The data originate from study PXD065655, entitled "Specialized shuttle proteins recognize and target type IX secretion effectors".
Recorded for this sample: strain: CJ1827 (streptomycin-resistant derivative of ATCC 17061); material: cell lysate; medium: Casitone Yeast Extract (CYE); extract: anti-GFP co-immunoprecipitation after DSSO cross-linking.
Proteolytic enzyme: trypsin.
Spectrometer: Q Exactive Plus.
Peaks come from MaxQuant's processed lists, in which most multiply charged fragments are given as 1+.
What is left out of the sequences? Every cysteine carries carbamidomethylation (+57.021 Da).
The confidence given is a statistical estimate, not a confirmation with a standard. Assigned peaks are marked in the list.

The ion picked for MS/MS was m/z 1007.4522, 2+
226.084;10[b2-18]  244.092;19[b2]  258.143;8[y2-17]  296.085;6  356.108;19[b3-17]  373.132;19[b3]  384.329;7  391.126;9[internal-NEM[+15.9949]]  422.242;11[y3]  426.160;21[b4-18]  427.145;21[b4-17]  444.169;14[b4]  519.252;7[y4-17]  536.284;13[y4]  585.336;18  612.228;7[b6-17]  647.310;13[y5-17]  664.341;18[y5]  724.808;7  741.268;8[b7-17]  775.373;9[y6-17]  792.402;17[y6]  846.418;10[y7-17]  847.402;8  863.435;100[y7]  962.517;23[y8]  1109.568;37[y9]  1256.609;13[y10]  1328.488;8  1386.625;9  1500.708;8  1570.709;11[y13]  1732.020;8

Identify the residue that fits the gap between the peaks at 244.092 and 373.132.
A difference of 129.040 is observed; it matches glutamate (E), residue mass 129.043.

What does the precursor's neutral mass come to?
2012.890 Da = 2 × (m/z − 1.00728).

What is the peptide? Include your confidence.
{"QDEAANEM[+15.9949]FVAQQNFQK": "near certain"}

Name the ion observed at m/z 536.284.
That's y4 at m/z 536.284, in other words the last 4 residues (NFQK), charge 1+.

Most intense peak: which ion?
Ion y7 is the peak at m/z 863.435: the last 7 residues (AQQNFQK), charge 1+.

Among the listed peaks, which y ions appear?
y3, y4, y5, y6, y7, y8, y9, y10 and y13.

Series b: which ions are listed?
b2, b3 and b4.